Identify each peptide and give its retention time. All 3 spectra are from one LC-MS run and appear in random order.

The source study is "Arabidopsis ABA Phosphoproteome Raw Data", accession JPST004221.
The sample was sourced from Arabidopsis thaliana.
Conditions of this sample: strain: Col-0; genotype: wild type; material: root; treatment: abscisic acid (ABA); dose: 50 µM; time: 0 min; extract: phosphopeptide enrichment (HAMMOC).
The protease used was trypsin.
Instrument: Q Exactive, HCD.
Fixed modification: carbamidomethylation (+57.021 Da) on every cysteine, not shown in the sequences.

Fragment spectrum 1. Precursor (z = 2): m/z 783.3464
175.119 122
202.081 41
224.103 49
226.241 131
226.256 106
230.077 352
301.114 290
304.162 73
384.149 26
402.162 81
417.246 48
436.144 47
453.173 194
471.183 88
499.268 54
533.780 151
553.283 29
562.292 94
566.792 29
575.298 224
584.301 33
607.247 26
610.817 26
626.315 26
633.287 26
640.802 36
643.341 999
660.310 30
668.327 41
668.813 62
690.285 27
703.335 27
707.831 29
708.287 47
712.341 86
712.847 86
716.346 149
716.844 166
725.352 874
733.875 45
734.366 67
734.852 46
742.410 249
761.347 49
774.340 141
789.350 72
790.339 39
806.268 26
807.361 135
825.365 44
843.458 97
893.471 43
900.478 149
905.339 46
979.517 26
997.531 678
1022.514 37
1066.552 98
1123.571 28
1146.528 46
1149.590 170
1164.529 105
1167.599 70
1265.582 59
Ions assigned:
| m/z | ion |
|---|---|
| 643.341 | y5 |
| 997.531 | y9 |
| 230.077 | b2 |
| 301.114 | b3 |
| 742.410 | y6 |
| 533.780 | y10-H3PO4^2 |
| 900.478 | y8 |
| 774.340 | precursor-H2O^2 |
| 175.119 | y1 |
| 1164.529 | y10 |
| 1066.552 | y10-H3PO4 |
| 843.458 | y7 |
| 471.183 | b5-H3PO4 |
| 402.162 | b4 |
| 304.162 | y2 |
| 1167.599 | y11-H3PO4 |
| 668.813 | y12^2 |
| 1265.582 | y11 |
| 499.268 | y9^2 |
| 417.246 | y3 |
| 1146.528 | y10-H2O |
| 905.339 | b9-H2O |
| 202.081 | a2 |
| 584.301 | y11-H3PO4^2 |
| 633.287 | y11^2 |
| 979.517 | y9-H2O |
| 626.315 | y5-NH3 |
| 806.268 | b8-H2O |
| 384.149 | b4-H2O |
Suggested sequence: NDATS(+79.97)PGTVPEIER
ID confidence: 0.99
Other possibilities: nothing close
Eluted at 55.0 min

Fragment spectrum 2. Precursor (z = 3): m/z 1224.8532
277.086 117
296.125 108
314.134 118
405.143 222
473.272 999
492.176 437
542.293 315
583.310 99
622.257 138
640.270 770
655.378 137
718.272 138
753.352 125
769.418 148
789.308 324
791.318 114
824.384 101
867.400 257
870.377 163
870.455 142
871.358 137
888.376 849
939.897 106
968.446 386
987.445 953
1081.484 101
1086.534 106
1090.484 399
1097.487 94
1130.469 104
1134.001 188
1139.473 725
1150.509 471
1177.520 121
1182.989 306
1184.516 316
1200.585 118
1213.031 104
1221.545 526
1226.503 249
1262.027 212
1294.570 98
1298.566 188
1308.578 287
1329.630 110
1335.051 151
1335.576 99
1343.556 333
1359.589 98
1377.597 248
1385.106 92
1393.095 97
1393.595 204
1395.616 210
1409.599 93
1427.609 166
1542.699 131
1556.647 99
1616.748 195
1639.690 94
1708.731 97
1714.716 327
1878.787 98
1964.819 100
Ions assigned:
| m/z | ion |
|---|---|
| 473.272 | y4 |
| 987.445 | b9 |
| 888.376 | b8 |
| 640.270 | y5 |
| 1139.473 | y20^2 |
| 1221.545 | b11 |
| 1150.509 | b10 |
| 492.176 | b4 |
| 1090.484 | y20-H3PO4^2 |
| 968.446 | y8 |
| 1343.556 | y24^2 |
| 1714.716 | y15 |
| 789.308 | b7 |
| 1184.516 | y10 |
| 542.293 | y5-H3PO4 |
| 1182.989 | y21^2 |
| 1308.578 | b12 |
| 867.400 | y7 |
| 1226.503 | y22^2 |
| 1377.597 | b13-H2O |
| 405.143 | b3 |
| 1262.027 | y23^2 |
| 1395.616 | b13 |
| 1393.595 | y25^2+i |
| 1616.748 | y15-H3PO4 |
| 1134.001 | y21-H3PO4^2 |
| 1298.566 | y11 |
| 1427.609 | y12 |
| 1335.051 | y24-NH3^2 |
| 769.418 | y7-H3PO4 |
| 622.257 | y5-H2O |
| 718.272 | b6 |
| 871.358 | b8-NH3 |
| 655.378 | y6-H3PO4 |
| 753.352 | y6 |
| 1177.520 | y22-H3PO4^2 |
| 1200.585 | y11-H3PO4 |
| 314.134 | internal SPE |
| 277.086 | b2 |
| 1329.630 | y12-H3PO4 |
| 296.125 | internal SPE-H2O |
| 1086.534 | y10-H3PO4 |
| 1130.469 | y20-H2O^2 |
| 1213.031 | y23-H3PO4^2 |
| 824.384 | b8-CH4SO |
| 1964.819 | y17 |
| 1556.647 | y13 |
| 1294.570 | y24-H3PO4^2 |
| 1708.731 | b16 |
| 1393.095 | y25^2 |
| 1639.690 | y14-H2O |
| 1097.487 | y9 |
| 1409.599 | y12-H2O |
Suggested sequence: M(+15.99)EQSPEAVVYASSPSESYGTEENSETNLS(+79.97)PQTK
ID confidence: 0.99
Other possibilities: nothing close
Eluted at 79.1 min

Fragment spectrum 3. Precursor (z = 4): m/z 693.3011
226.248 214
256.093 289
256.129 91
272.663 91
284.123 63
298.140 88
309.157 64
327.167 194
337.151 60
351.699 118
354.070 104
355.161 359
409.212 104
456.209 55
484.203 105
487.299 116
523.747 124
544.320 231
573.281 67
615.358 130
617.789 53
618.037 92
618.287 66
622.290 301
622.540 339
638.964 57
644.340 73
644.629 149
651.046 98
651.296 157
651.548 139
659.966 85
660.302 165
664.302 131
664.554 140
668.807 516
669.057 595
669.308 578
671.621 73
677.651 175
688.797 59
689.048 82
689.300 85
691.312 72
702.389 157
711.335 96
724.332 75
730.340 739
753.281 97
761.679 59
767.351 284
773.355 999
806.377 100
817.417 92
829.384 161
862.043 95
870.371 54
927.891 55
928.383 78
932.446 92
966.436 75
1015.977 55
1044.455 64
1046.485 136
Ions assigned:
| m/z | ion |
|---|---|
| 773.355 | y22^3 |
| 730.340 | y21^3 |
| 669.057 | precursor-H3PO4^4+i |
| 669.308 | precursor-H3PO4^4+2i |
| 668.807 | precursor-H3PO4^4 |
| 355.161 | b4-H3PO4 |
| 256.093 | b3-H3PO4 |
| 544.320 | y5 |
| 677.651 | y19^3 |
| 702.389 | y7 |
| 644.629 | y18^3 |
| 1046.485 | y10 |
| 615.358 | y6 |
| 523.747 | y10^2 |
| 351.699 | y7^2 |
| 487.299 | y4 |
| 484.203 | b5-H3PO4 |
| 354.070 | b3 |
| 409.212 | y8^2 |
| 806.377 | y23^3 |
| 711.335 | y20^3 |
| 862.043 | y24^3 |
| 817.417 | y8 |
| 932.446 | y9 |
| 272.663 | y5^2 |
| 689.300 | precursor-NH3^4+i |
| 689.048 | precursor-NH3^4 |
| 966.436 | y18^2 |
| 573.281 | y11^2 |
| 688.797 | precursor-H2O^4 |
| 1015.977 | y19^2 |
Suggested sequence: ADS(+79.97)VEGTVVDRDGDEVNDDSAGPSKR
ID confidence: 0.98
Other possibilities: nothing close
Eluted at 45.3 min